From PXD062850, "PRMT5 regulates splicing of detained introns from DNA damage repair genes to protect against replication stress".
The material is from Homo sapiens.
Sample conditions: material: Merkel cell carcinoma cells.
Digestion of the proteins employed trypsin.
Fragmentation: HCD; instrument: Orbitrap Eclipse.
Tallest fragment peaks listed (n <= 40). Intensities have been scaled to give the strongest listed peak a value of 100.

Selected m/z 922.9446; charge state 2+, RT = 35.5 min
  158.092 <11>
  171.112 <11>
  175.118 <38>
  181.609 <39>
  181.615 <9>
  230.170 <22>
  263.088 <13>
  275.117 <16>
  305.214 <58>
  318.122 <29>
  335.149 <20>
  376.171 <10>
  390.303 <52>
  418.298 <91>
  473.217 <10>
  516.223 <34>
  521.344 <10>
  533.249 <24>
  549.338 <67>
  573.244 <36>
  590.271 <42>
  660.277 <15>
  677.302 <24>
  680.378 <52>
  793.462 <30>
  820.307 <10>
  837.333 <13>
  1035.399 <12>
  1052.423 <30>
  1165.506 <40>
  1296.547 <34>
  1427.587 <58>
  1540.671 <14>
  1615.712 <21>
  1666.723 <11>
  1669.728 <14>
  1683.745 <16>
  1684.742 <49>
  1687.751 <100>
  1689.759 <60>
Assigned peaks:
175.12,y1 +R
335.15,y2 +C[+57.0215]
533.25,y4 +PT
590.27,y5 +G
677.30,y6 +S
837.33,y7 +C[+57.0215]
1052.42,y9 +QS
1165.51,y10 +L
1296.55,y11 +M
1427.59,y12 +M
418.30,b1 +[+304.2071]-L
549.34,b2 +M
680.38,b3 +M
793.46,b4 +L
158.09,y1-NH3
318.12,y2-NH3
516.22,y4-NH3
573.24,y5-NH3
660.28,y6-NH3
820.31,y7-NH3
1035.40,y9-NH3
390.30,a1
521.34,a2
263.09,internal MM
376.17,internal MML
305.21,cleaved tag
Rank 1: [+304.2071]-LMMLQSC[+57.0215]SGPTC[+57.0215]R (prob. 99%)
Molecular formula: C68[13C]7H130N20[15N]2O23S4 | Calculated monoisotopic mass: 1843.8738 Da | Intensity explained: 68% | Backbone bonds with an ion: 10 of 12 | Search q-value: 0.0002 | Residues the ladder does not order: Q5-S6, P10-T11